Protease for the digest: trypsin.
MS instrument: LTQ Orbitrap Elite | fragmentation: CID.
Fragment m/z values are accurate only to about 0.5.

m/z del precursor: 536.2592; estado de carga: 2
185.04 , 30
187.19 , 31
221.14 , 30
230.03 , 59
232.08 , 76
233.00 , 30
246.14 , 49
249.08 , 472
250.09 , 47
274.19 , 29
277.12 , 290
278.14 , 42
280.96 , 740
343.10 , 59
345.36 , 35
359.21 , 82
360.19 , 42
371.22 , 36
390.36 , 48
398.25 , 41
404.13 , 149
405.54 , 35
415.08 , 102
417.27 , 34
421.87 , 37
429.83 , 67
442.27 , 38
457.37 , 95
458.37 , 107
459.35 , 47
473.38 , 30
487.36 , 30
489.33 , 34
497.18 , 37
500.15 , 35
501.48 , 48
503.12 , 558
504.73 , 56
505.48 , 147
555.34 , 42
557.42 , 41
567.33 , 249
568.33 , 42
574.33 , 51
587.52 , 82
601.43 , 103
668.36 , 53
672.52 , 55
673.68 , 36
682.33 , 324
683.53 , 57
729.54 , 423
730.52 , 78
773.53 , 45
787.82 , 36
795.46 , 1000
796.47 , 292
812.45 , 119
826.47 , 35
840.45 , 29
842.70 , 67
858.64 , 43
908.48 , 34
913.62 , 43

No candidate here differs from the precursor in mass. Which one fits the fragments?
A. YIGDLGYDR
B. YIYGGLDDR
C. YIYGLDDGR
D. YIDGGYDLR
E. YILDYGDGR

Answer: E
The b and y ion matches total 4 for A, 6 for B, 7 for C, 4 for D and 12 for E.

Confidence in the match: very high
Assignments:
- y7, 795.46
- a2, 249.08
- y6, 682.33
- y7 M+1, 796.47
- b2, 277.12
- y5, 567.33
- y4, 404.13
- b4, 505.48
- a7, 812.45
- y2, 232.08
- b5, 668.36
- b3, 390.36
- y5 M+1, 568.33
- y8, 908.48
- b4-H2O, 487.36
- b7, 840.45